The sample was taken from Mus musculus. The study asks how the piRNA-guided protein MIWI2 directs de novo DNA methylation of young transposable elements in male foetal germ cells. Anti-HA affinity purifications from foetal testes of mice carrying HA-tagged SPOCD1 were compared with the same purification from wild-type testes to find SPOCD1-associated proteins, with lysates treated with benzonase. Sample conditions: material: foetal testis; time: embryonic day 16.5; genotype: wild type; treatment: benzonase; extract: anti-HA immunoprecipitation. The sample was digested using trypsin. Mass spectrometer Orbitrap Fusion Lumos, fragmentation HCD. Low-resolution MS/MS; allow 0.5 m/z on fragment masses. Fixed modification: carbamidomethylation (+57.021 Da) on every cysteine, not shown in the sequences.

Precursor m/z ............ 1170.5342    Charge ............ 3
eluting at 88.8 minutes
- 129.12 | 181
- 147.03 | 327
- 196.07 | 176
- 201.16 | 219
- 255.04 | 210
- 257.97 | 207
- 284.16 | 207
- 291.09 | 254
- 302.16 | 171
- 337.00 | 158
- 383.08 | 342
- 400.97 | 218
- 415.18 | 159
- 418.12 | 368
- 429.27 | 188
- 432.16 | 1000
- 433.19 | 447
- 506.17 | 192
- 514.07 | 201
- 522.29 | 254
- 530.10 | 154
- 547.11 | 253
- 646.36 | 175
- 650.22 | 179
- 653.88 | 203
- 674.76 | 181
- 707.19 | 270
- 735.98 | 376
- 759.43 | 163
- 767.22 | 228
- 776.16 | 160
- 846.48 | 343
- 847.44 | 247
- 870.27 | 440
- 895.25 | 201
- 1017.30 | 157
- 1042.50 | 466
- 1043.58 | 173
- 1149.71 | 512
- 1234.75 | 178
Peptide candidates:
  (+42.01)-SCDTQEATRECLGM(+15.99)NLDGNKEPVSLVESGVR [0.90]
Monoisotopic mass: 3508.5868 Da
Intensity explained: 30%
Cleavages seen: 10 of 30
Species: Mus musculus
Identified fragments:
y(4)+ 418.12
b(4)+ 506.17
y(5)-NH3+ 530.10
y(5)+ 547.11
y(6)+ 646.36
y(12)++ 650.22
y(14)++ 735.98
y(7)+ 759.43
b(13)++ 776.16
y(8)+ 846.48
y(10)+ 1042.50
y(10)+ M+1 1043.58
b(21)++ 1234.75